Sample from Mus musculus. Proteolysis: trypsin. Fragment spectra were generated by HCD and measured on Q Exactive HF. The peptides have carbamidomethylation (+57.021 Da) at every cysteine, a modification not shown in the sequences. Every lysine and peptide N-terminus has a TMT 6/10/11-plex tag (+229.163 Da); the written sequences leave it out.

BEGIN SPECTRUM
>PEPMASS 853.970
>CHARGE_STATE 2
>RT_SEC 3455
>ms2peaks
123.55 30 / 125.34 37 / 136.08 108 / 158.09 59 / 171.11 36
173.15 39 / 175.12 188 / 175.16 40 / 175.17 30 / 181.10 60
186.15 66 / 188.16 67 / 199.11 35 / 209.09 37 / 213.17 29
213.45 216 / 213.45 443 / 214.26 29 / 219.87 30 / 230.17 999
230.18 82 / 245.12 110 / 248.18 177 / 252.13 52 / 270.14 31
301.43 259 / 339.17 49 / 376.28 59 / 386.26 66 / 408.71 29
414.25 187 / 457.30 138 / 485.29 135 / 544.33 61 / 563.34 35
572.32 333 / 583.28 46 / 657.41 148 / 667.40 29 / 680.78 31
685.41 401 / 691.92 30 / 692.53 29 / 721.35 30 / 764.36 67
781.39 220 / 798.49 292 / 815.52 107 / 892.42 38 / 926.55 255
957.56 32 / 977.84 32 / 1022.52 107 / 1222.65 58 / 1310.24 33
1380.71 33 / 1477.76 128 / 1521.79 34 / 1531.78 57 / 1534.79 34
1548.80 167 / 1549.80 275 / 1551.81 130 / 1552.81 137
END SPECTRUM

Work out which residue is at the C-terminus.
That is arginine (R).

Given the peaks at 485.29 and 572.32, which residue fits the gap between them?
Taking the difference yields 87.03, in agreement with serine (S), residue mass 87.03.

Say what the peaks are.
175.12	y1 +R
583.28	y5
781.39	y7 +PT
1022.52	y9 +LQ
1222.65	y11 +SL
1380.71	y13 +SA
414.25	b2 +PS
485.29	b3 +A
572.32	b4 +S
685.41	b5 +L
798.49	b6 +L
926.55	b7 +Q
158.09	y1-NH3
245.12	y2-NH3
764.36	y7-NH3
892.42	y8-NH3
667.40	b5-H2O
386.26	a2
457.30	a3
544.33	a4
657.41	a5
252.13	internal PTA-H2O
270.14	internal PTA
136.08	Imm-Y
230.17	cleaved tag

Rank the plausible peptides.
PSASLLQPTASYSR
Conf.: 99%

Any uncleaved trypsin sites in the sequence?
Count: 0.